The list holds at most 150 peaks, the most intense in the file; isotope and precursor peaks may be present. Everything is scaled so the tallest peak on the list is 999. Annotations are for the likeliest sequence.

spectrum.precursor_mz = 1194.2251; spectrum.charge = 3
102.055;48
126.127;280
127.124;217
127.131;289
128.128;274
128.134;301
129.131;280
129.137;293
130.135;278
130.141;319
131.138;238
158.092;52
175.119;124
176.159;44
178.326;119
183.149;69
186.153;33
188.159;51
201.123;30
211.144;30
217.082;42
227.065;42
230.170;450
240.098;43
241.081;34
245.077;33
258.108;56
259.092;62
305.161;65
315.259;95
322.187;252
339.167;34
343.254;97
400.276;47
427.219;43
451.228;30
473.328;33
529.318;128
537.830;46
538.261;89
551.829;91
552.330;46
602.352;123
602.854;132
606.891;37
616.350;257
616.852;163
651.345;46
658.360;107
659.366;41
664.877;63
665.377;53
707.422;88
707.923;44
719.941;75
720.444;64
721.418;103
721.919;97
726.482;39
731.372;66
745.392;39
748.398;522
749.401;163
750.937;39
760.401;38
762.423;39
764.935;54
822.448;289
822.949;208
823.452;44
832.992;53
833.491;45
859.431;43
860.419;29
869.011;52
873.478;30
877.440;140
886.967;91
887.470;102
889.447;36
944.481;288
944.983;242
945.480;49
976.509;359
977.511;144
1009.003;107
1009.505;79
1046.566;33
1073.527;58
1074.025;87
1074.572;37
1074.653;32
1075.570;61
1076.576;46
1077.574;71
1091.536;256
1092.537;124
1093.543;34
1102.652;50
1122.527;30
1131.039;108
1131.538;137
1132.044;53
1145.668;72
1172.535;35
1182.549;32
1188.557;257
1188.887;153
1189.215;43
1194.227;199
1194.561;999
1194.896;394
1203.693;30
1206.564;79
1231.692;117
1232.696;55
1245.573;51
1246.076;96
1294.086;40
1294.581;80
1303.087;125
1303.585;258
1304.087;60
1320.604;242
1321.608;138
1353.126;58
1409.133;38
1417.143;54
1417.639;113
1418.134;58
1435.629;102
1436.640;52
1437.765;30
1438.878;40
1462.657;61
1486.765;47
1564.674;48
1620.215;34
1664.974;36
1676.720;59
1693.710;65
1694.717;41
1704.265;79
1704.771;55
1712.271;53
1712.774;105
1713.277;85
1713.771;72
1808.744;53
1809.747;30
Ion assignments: 175.119: y_1, 322.187: y_2, 451.228: y_3, 538.261: y_4, 651.345: y_5, 748.398: y_6, 877.440: y_7, 976.509: y_8, 1091.536: y_9, 1206.564: y_10, 1320.604: y_11, 1435.629: y_12, 1564.674: y_13, 1693.710: y_14, 1808.744: y_15, 343.254: b_1, 400.276: b_2, 529.318: b_3, 658.360: b_4, 745.392: b_5, 1102.652: b_6, 551.829: b_6++, 1231.692: b_7, 616.350: b_7++, 664.877: b_8++, 721.418: b_9++, 764.935: b_10++, 822.448: b_11++, 886.967: b_12++, 944.481: b_13++, 1009.003: b_14++, 1073.527: b_15++, 1131.039: b_16++, 1245.573: b_18++, 1303.087: b_19++, 1417.143: b_21++, 158.092: y_1-NH3, 305.161: y_2-NH3, 731.372: y_6-NH3, 859.431: y_7-H2O, 860.419: y_7-NH3, 1303.585: y_11-NH3, 1294.086: b_19-H2O++, 1294.581: b_19-NH3++, 315.259: a_1, 1074.653: a_6, 1203.693: a_7, 1188.557: precursor-NH3+++, 1194.227: precursor+++, 183.149: internal PL-CO, 201.123: internal LS, 211.144: internal PL, 217.082: internal ES, 227.065: internal DE-H2O, 241.081: internal EE-H2O, 245.077: internal DE, 259.092: internal EE, 427.219: internal EPLS, 102.055: immonium E, 230.170: whole tag, 126.127: reporter ion, 127.124: reporter ion, 127.131: reporter ion, 128.128: reporter ion, 128.134: reporter ion, 129.131: reporter ion, 129.137: reporter ion, 130.135: reporter ion, 130.141: reporter ion, 131.138: reporter ion, 552.330: b_6++ M+1, 616.852: b_7++ M+1, 659.366: b_4 M+1, 665.377: b_8++ M+1, 721.919: b_9++ M+1, 749.401: y_6 M+1, 822.949: b_11++ M+1, 823.452: b_11++ M+2, 887.470: b_12++ M+1, 944.983: b_13++ M+1, 945.480: b_13++ M+2, 977.511: y_8 M+1, 1009.505: b_14++ M+1, 1074.025: b_15++ M+1, 1092.537: y_9 M+1, 1093.543: y_9 M+2, 1131.538: b_16++ M+1, 1132.044: b_16++ M+2, 1188.887: precursor-NH3+++ M+1, 1189.215: precursor-NH3+++ M+2, 1232.696: b_7 M+1, 1246.076: b_18++ M+1, 1321.608: y_11 M+1, 1417.639: b_21++ M+1, 1418.134: b_21++ M+2, 1436.640: y_12 M+1, 1694.717: y_14 M+1, 1809.747: y_15 M+1
Ranking: {"(+229.16)-LGEESK(+229.16)EPLSDEDEEDNDDVEPISEFR": "99%"}
Mods: a TMT 6/10/11-plex tag on the N-terminus and a TMT 6/10/11-plex tag on K6; Calculated monoisotopic mass: 3579.6630 Da; Bond coverage: 26 of 26; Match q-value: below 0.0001; Source protein: Methylosome subunit pICln (Clns1a, Q923F1); Taxon: Mus musculus; Neutral mass: 3579.653 Da; Order not fixed by the main ion series: none

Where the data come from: The specimen is from Mus musculus. Recorded for this sample: strain: C57BL/6J; material: quadriceps muscle; extract: TiO2 phosphopeptide enrichment (acetyl-lysine flow-through); sex: female; mixed groups: young, aged, aged + Corylin, pooled reference. Cleavage enzyme: trypsin. Recorded on Orbitrap Fusion Lumos.